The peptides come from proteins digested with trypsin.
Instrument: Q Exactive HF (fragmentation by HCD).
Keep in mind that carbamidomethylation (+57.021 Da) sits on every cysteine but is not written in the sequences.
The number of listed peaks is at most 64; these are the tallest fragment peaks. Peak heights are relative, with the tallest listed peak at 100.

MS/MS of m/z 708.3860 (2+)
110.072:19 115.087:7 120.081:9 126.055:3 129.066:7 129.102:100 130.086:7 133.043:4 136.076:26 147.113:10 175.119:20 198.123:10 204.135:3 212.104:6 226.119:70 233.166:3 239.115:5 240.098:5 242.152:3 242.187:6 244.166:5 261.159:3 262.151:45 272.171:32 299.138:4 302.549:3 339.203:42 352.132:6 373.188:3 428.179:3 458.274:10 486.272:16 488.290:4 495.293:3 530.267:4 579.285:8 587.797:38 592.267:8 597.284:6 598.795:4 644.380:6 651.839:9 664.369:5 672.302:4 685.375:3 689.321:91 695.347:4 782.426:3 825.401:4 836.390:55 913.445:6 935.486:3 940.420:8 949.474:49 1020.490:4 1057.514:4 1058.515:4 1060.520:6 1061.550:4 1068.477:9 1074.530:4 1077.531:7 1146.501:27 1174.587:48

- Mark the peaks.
  m/z 120.081: immonium F
m/z 175.119: y1
m/z 198.123: int(PQ-CO)
m/z 212.104: int(PGG)
m/z 226.119: int(PQ)
m/z 233.166: int(IF-CO)
m/z 242.152: int(QI)
m/z 242.187: b2
m/z 261.159: int(IF)
m/z 262.151: y2
m/z 339.203: int(PQI)
m/z 428.179: int(PGGTD)
m/z 486.272: int(PQIF)
m/z 530.267: y10-H2O^2
m/z 579.285: y11-NH3^2
m/z 587.797: y11^2
m/z 592.267: y6
m/z 651.839: y12^2
m/z 672.302: y7-NH3
m/z 689.321: y7
m/z 836.390: y8
m/z 949.474: y9
m/z 1077.531: y10
m/z 1174.587: y11

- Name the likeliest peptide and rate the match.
  #1 LKPQIFPGGTDSR [near certain]

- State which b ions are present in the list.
  b2.

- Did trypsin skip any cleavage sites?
  Count: 0.

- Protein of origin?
  N-acyl-aliphatic-L-amino acid amidohydrolase (GEV33_014350, A0A8J6H5G1), residues 998 to 1010.